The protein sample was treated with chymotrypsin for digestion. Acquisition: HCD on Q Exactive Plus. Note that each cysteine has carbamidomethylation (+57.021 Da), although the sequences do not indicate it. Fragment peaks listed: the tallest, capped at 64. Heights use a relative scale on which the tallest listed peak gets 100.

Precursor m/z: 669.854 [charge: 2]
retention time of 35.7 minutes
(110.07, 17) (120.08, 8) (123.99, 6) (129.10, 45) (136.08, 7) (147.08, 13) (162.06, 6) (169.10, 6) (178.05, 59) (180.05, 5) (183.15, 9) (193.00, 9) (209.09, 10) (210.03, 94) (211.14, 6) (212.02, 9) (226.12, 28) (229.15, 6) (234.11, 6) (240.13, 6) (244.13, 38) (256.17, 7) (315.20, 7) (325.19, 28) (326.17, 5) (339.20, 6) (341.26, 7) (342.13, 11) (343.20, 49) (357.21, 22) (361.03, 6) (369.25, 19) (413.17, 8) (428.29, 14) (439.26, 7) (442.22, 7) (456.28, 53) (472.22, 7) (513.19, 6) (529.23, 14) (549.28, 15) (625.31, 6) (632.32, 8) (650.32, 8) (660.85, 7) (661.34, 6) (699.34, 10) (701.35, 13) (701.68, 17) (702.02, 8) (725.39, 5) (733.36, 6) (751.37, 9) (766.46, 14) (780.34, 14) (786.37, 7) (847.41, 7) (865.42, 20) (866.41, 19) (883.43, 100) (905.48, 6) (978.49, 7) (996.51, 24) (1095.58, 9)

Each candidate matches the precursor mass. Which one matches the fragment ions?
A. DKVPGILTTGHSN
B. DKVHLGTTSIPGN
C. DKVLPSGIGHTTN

C, namely DKVLPSGIGHTTN. b and y ions with a match: 4 for A, 4 for B and 12 for C.

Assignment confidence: 99%
Ions assigned: {"y2": 234.11, "y4": 472.22, "y5": 529.23, "y7": 699.34, "y8": 786.37, "y9": 883.43, "y9++": 442.22, "y10": 996.51, "y11": 1095.58, "b2": 244.13, "b3": 343.20, "b4": 456.28, "y9-H2O": 865.42, "y9-NH3": 866.41, "y10-H2O": 978.49, "b2-H2O": 226.12, "b3-H2O": 325.19, "b3-NH3": 326.17, "b4-NH3": 439.26, "a3": 315.20, "a4": 428.29, "prec-H2O++": 660.85, "prec-NH3++": 661.34, "internal-LP-CO": 183.15, "internal-LP": 211.14, "internal-KVL": 341.26, "internal-PSGIGH": 549.28, "Imm-H": 110.07}